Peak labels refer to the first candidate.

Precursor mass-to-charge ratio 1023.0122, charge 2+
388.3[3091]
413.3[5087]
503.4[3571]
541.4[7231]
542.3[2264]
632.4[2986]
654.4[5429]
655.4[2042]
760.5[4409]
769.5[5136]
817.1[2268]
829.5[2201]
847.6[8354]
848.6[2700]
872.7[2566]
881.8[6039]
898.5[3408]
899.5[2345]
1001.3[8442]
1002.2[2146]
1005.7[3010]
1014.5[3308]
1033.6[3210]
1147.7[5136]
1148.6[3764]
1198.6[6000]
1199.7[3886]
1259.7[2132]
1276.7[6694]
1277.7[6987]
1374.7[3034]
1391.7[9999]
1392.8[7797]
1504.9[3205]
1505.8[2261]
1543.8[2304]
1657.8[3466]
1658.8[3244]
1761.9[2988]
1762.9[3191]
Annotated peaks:
388.3	y3 +LQK
503.4	y4 +D
632.4	y5 +E
760.5	y6 +K
847.6	y7 +S
1033.6	y8 +W
1147.7	y9 +N
1276.7	y10 +E
1391.7	y11 +D
1504.9	y12 +I
817.1	y13^2+ +Q
1761.9	y14 +E
881.8	y14^2+
413.3	b3 +[+57.0215]-ILE
541.4	b4 +Q
654.4	b5 +I
769.5	b6 +D
898.5	b7 +E
1198.6	b9 +NW
1657.8	b13
1259.7	y10-NH3
872.7	y14-H2O^2+
829.5	y7-H2O or b13^2+
1014.5	prec-H2O^2+
542.3	b4 13C
655.4	b5 13C
848.6	y7 13C
899.5	b7 13C
1148.6	y9 13C
1199.7	b9 13C
1392.8	y11 13C
1505.8	y12 13C
1658.8	b13 13C
1762.9	y14 13C
Sequence: [+57.0215]-ILEQIDENWSKEDLQK, moderate

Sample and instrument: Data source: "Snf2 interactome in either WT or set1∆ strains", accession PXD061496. Origin (species): Saccharomyces cerevisiae. Recorded for this sample: material: Snf2-GFP affinity purification; extract: GFP nanobody pull-down, in-gel trypsin digest. Digestion protease: trypsin. The peptides were measured on Orbitrap Fusion. Fragment m/z values are accurate only to about 0.5.